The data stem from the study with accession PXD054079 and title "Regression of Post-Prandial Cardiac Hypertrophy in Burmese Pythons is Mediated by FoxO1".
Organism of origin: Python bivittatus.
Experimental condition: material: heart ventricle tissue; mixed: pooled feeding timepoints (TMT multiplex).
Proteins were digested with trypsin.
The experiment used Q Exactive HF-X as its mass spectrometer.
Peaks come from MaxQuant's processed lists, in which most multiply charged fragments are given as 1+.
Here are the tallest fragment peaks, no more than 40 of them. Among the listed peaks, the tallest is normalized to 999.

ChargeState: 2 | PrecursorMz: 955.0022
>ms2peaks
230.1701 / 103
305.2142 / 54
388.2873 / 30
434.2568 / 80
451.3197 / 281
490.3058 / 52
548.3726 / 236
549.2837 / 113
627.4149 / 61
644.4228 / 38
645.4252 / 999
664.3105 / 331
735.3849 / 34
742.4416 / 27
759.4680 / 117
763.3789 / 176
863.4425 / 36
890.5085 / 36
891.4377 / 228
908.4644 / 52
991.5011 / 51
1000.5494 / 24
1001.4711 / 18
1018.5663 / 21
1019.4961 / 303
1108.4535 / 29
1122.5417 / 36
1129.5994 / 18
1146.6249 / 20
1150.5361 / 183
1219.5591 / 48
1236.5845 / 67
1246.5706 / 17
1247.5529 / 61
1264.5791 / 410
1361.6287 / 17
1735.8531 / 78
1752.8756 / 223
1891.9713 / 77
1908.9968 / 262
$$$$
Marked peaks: 451.3197 y1 +K[TMTpro], 548.3726 y2 +P, 645.4252 y3 +P, 759.4680 y4 +N, 890.5085 y5 +M, 1018.5663 y6 +Q, 1146.6249 y7 +Q, 434.2568 b1 +[TMTpro]-E, 549.2837 b2 +D, 664.3105 b3 +D, 763.3789 b4 +V, 891.4377 b5 +Q, 1019.4961 b6 +Q, 1150.5361 b7 +M, 1264.5791 b8 +N, 1361.6287 b9 +P, 627.4149 y3-H2O, 742.4416 y4-NH3, 1129.5994 y7-NH3, 1246.5706 b8-H2O, 1247.5529 b8-NH3, 735.3849 a4, 863.4425 a5, 991.5011 a6, 1122.5417 a7, 1236.5845 a8, 1908.9968 p, 305.2142 intact tag
Potential peptides: {"[TMTpro]-EDDVQQMNPPK[TMTpro]": "secure, 99%"}
Mods: a TMTpro tag on the N-terminus and a TMTpro tag on K11; Elemental formula: C69[13C]14H135N17[15N]4O27S; Calculated monoisotopic mass: 1907.9908 Da; Precursor error: -0.5 ppm; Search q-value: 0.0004; Taxon: Python bivittatus